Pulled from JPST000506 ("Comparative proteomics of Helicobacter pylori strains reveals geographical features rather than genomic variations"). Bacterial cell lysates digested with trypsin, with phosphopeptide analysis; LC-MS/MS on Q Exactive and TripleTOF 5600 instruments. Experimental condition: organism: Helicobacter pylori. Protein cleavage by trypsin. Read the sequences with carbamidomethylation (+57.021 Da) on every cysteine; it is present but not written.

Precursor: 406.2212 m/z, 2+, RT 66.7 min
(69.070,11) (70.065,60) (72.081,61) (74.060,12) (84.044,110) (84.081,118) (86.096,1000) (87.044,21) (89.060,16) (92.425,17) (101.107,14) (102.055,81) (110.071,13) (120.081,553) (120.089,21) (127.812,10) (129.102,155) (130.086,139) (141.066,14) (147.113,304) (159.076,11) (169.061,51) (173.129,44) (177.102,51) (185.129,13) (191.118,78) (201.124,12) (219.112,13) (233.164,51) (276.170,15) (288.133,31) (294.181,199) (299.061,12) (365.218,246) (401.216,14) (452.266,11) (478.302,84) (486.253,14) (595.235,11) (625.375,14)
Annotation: imm(E-H2O) = 84.04, imm(K-NH3) = 84.08, imm(L/I) = 86.10, imm(K) = 101.11, a1 = 102.06, imm(F) = 120.08, y1-H2O = 129.10, y1-NH3 = 130.09, y1 = 147.11, a2 = 159.08, b2-H2O = 169.06, LA internal = 185.13, AF-CO internal = 191.12, AF internal = 219.11, y2-H2O = 276.17, y2 = 294.18, y3 = 365.22, y4 = 478.30, y5 = 625.38
Best hit: EGFLAFK, 99%
Calculated mass: 810.4276 Da | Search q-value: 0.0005 | Precursor neutral mass: 810.428 Da